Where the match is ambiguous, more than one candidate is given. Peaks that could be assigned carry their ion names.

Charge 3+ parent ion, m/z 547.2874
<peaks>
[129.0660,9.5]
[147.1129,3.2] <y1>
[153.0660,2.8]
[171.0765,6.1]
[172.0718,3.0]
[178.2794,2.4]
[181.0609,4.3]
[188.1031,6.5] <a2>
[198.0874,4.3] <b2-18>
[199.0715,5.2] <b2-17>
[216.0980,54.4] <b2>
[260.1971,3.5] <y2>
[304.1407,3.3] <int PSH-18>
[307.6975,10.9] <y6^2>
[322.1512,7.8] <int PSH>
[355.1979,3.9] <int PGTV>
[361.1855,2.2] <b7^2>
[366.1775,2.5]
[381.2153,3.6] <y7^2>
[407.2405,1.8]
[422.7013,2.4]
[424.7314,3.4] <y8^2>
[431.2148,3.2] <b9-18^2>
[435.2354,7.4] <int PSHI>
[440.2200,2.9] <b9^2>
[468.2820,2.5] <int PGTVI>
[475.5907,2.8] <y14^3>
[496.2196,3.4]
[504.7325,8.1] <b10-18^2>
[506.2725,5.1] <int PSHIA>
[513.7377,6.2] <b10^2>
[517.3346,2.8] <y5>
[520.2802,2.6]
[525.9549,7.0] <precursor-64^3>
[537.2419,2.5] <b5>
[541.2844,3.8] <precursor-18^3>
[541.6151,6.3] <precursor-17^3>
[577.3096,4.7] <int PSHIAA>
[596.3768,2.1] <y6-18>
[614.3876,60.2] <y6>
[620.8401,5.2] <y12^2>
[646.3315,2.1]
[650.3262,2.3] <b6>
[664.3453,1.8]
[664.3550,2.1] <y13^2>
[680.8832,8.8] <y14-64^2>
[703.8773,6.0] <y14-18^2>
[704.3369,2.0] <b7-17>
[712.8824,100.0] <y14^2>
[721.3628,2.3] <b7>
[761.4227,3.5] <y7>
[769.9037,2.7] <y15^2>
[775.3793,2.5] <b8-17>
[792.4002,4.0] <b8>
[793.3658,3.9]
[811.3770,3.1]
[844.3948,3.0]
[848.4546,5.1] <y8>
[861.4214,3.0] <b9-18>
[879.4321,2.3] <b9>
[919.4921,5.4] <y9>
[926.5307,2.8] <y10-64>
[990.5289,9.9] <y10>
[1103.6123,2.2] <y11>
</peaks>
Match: TNPSHIAASM(ox)PGTVIK
Estimated probability: 0.99
Calculated monoisotopic mass: 1638.8399 Da
Mass error: +0.3 ppm
Share of listed intensity explained: 88%
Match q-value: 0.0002
Source protein: Pyruvate carboxylase (pyc, Q9KWU4)
Organism: Bacillus subtilis
Neutral mass: 1638.840 Da

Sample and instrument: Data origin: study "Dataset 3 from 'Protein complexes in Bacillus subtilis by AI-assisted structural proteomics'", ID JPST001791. The sample under study is from Bacillus subtilis subsp. subtilis str. 168. Experimental condition: strain: 168; material: cells, soluble proteome; treatment: in-cell crosslinking with DSSO; extract: crosslinked peptides enriched by cation exchange and size exclusion chromatography. The digestion used trypsin. Instrument | Orbitrap Fusion Lumos.